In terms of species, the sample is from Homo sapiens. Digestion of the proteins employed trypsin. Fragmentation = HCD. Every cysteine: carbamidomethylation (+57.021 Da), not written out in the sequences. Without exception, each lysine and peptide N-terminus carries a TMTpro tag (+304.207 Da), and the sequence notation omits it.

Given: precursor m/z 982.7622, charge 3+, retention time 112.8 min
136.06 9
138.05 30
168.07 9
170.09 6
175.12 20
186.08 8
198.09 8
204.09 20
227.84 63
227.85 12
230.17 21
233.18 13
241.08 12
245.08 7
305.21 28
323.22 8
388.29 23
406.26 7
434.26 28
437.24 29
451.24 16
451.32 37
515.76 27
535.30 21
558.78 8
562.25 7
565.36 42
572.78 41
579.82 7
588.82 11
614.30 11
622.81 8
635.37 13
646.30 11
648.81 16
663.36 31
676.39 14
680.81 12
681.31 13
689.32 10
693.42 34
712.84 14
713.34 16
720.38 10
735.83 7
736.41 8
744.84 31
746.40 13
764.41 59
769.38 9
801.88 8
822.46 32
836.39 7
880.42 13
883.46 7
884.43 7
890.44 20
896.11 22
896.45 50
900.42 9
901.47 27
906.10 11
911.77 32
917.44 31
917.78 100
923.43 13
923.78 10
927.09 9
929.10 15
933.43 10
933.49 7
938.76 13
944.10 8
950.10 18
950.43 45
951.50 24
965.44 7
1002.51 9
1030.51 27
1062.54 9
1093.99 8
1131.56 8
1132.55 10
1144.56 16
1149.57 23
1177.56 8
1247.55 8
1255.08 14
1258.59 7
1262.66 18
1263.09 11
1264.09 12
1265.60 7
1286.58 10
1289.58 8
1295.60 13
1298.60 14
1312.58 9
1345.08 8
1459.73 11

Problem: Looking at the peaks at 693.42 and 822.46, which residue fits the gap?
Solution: It works out to 129.04, which fits glutamate (E) (residue mass 129.04).

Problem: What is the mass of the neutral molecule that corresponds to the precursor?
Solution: 2945.265 Da, i.e. (m/z − 1.00728) × 3.

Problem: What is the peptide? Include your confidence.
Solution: ETQTHENM[Oxidation]S[Phospho]QLS[Phospho]EEEQNK (0.99)

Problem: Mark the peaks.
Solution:
- b4, 764.41
- p-H3PO4+++ isotope, 950.43
- y2, 565.36
- b7++, 572.78
- y1, 451.32
- y3, 693.42
- y4, 822.46
- b3, 663.36
- b1, 434.26
- cleaved tag, 305.21
- b5, 901.47
- b6, 1030.51
- b6++, 515.76
- y5, 951.50
- y7-H3PO4, 1149.57
- b2, 535.30
- y8-H3PO4, 1262.66
- p-H3PO4+++, 950.10
- b7, 1144.56
- b5++, 451.24
- y3-NH3, 676.39
- b4-H2O, 746.40
- a3, 635.37
- b8++, 646.30
- a6, 1002.51
- y6-H2O, 1062.54
- y7, 1247.55
- a4, 736.41
- y5-H2O, 933.49
- b5-H2O, 883.46
- a1, 406.26

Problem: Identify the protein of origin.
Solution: Kanadaptin (SLC4A1AP, Q9BWU0), residues 647 to 664.

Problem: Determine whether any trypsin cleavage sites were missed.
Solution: There are none.

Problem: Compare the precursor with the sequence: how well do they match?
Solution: Error in ppm: 0.0 (calculated m/z 982.7622).